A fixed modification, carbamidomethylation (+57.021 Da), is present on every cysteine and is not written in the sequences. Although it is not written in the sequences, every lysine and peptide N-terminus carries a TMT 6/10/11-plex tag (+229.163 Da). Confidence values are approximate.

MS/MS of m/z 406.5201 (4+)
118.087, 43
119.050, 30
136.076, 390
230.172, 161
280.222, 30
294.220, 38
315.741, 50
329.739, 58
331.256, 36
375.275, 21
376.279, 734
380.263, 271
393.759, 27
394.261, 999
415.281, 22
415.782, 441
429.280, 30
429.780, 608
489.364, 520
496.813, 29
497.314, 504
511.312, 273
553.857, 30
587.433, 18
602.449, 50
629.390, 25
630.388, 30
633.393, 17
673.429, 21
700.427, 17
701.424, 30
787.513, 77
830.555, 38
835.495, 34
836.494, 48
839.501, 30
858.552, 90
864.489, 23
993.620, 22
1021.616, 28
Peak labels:
ion	m/z
y1	376.28
y2	489.36
y3	602.45
b1	587.43
b1^2	294.22
b2^2	329.74
b3	787.51
b3^2	394.26
b4	858.55
b4^2	429.78
b5	1021.62
b5^2	511.31
a4	830.56
a5	993.62
imm(Y)	136.08
intact tag	230.17
Interpretation: KAEAYLLK
Confidence in the match: very high
Other contenders: none in contention
Monoisotopic mass: 1622.0376 Da | Matched intensity: 69% | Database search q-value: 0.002 | Protein's organism: Desulfitobacterium hafniense | Neutral mass: 1622.051 Da | Order not fixed by the main ion series: none

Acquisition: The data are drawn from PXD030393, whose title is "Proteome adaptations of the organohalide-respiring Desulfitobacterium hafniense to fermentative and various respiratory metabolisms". Sample origin: Desulfitobacterium hafniense DCB-2. Recorded for this sample: strain: DCB-2; material: cells; extract: OFF-Gel peptide fraction; fraction: 11. The digesting enzyme was trypsin. Fragment spectra were generated by HCD and measured on Orbitrap Fusion Lumos.